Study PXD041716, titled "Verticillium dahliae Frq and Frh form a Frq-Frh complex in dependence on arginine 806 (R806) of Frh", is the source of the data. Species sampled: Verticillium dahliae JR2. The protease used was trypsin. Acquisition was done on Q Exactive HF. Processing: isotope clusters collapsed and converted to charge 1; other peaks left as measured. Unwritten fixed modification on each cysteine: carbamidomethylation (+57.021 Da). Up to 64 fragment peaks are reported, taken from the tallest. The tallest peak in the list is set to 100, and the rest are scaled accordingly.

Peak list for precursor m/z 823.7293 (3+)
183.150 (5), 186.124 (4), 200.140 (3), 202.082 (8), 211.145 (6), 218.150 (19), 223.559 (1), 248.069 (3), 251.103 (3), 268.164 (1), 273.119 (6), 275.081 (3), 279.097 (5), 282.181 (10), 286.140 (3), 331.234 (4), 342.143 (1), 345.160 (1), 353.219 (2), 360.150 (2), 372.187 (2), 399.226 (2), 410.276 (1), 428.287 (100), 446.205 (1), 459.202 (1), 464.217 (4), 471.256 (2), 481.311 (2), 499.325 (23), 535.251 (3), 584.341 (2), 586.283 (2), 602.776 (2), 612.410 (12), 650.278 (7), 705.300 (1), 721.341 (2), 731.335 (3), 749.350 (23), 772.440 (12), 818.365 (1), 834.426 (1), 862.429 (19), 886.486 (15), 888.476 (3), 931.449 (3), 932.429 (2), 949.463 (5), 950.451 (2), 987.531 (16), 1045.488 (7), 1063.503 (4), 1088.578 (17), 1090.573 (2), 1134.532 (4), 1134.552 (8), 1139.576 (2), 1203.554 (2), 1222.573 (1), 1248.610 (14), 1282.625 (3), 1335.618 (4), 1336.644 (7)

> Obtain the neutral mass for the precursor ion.
Take the m/z, subtract 1.00728, multiply what remains by 3, and you get 2468.166 Da.

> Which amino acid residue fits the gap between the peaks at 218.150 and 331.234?
It works out to 113.084, which fits leucine or isoleucine (L/I) (residue mass 113.084).

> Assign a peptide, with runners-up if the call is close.
1. YDGKADVISNASCTTNCLAPLAK [99%]

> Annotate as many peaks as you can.
218.150 [y2+] | 331.234 [y3+] | 428.287 [y4+] | 499.325 [y5+] | 612.410 [y6+] | 772.440 [y7+] | 886.486 [y8+] | 987.531 [y9+] | 1088.578 [y10+] | 1248.610 [y11+] | 279.097 [b2+] | 464.217 [b4+] | 535.251 [b5+] | 650.278 [b6+] | 749.350 [b7+] | 862.429 [b8+] | 949.463 [b9+] | 1063.503 [b10+] | 1134.552 [b11+] | 200.140 [y2-H2O+] | 410.276 [y4-H2O+] | 446.205 [b4-H2O+] | 731.335 [b7-H2O+] | 931.449 [b9-H2O+] | 932.429 [b9-NH3+] | 1045.488 [b10-H2O+] | 602.776 [b12-NH3++] | 251.103 [a2+] | 183.150 [internal-PL-CO] | 186.124 [internal-GK] | 202.082 [internal-SN] | 211.145 [internal-PL] | 248.069 [internal-SC] | 273.119 [internal-SNA] | 275.081 [internal-NC] | 282.181 [internal-LAP] | 286.140 [internal-ADV] | 345.160 [internal-CLA] | 353.219 [internal-APLA] | 360.150 [internal-SNAS] | 372.187 [internal-DGKA] | 399.226 [internal-ADVI] | 459.202 [internal-NCLA]

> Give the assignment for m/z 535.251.
Peak at m/z 535.251, assigned b5+: the first 5 residues (YDGKA), charge 1+.

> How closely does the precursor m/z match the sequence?
The expected m/z is 823.7298, making the error -0.6 ppm.